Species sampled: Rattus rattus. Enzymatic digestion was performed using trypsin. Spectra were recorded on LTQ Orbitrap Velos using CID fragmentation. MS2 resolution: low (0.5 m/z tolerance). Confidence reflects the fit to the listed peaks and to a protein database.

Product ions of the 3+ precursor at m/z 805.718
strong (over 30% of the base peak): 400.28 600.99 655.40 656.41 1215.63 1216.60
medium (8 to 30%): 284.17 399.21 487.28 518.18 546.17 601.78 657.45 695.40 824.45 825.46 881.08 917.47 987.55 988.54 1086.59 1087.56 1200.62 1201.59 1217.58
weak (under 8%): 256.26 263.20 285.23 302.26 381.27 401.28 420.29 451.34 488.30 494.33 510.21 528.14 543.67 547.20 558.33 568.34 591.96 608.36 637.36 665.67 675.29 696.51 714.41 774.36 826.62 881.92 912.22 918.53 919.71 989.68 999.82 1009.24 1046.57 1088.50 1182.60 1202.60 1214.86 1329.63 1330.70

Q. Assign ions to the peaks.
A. 284.17 b2²⁺; 400.28 y3; 401.28 y3 isotope; 420.29 b1; 487.28 y4; 488.30 y4 isotope; 558.33 y5; 600.99 y11²⁺; 637.36 y6-H2O; 655.40 y6; 656.41 y6 isotope; 695.40 b3; 824.45 b4; 825.46 b4 isotope; 881.08 b12²⁺; 917.47 y8; 918.53 y8 isotope; 987.55 b5; 988.54 b5 isotope; 1046.57 y9; 1086.59 b6; 1087.56 b6 isotope; 1182.60 y11-H2O; 1200.62 y11; 1201.59 y11 isotope; 1215.63 b7; 1216.60 b7 isotope; 1329.63 y12; 1330.70 y12 isotope

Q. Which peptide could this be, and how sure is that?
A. [iTRAQ8plex]-DFQEYVEPGEDFPASPQR, firm

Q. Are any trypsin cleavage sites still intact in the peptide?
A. Zero missed sites.

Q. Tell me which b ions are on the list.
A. b1, b2, b3, b4, b5, b6, b7 and b12.